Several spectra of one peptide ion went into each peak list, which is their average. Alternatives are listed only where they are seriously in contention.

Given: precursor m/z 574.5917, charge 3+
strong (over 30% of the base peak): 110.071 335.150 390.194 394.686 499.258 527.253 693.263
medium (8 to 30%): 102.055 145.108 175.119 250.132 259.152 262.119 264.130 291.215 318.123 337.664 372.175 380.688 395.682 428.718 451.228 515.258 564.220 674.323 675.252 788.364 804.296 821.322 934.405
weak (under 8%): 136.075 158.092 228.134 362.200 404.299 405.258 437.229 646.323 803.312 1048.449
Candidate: (itraq4)-NMHFNLQENDC(cam)R
Match confidence: 99%
Mods: an iTRAQ 4-plex tag on the N-terminus and carbamidomethylation on C11
Formula: C67[13C]3H108N23[15N]O23S2
Theoretical neutral mass: 1720.7532 Da
Explained intensity: 86%
Residues whose order the peaks leave open: N9-D10
Fragment assignments:
175.119  y1
335.150  y2
564.220  y4
693.263  y5
821.322  y6
934.405  y7
1048.449  y8
259.152  b1
390.194  b2
527.253  b3
264.130  b3 2+
674.323  b4
337.664  b4 2+
788.364  b5
394.686  b5 2+
451.228  b6 2+
515.258  b7 2+
158.092  y1-NH3
318.123  y2-NH3
675.252  y5-H2O
803.312  y6-H2O
804.296  y6-NH3
362.200  a2
499.258  a3
646.323  a4
228.134  int(NL)
262.119  int(FN)
102.055  immonium E
110.071  immonium H
145.108  whole tag

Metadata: Sample from Plasmodium falciparum. Fragmentation = HCD.